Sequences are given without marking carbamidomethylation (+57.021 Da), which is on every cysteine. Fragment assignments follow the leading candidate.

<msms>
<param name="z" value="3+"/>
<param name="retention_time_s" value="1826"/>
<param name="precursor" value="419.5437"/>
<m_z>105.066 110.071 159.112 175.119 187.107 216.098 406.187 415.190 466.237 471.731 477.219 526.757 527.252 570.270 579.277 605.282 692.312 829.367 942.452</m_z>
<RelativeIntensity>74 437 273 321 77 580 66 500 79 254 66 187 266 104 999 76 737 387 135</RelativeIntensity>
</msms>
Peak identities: y1 +R at 175.119 | y4 +CAA at 477.219 | y5 +Q at 605.282 | y6 +S at 692.312 | y7 +H at 829.367 | y7^2 at 415.190 | y8 +L at 942.452 | y8^2 at 471.731 | y10^2 +SQ at 579.277 | b2 +VS at 187.107 | y7-H2O^2 at 406.187 | y9-H2O^2 at 526.757 | y9-NH3^2 at 527.252 | y10-H2O^2 at 570.270 | a2 at 159.112 | internal SQ at 216.098 | internal SQLH at 466.237 | H immonium at 110.071
What it could be:
* VSQLHSQCAAR [secure]
Molecular formula: C50H85N19O17S; Precursor error: +0.1 ppm; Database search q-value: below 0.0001; Protein: RNA polymerase sigma factor FliA (fliA, Q88EW1); Protein's organism: Pseudomonas putida; Observed mass: 1255.609 Da; Residues whose order the peaks leave open: C8-A10

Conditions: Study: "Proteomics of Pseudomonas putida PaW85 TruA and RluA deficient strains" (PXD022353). Taxon: Pseudomonas putida KT2440. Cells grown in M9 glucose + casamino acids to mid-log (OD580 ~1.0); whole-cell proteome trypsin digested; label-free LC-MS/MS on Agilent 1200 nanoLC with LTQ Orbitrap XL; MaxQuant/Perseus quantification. The sample: strain: PaW85 (KT2440 isogenic); material: whole cells; genotype: wild type; medium: M9 glucose + casamino acids; time: mid-log phase. Digested with trypsin. Acquisition instrument: LTQ Orbitrap XL.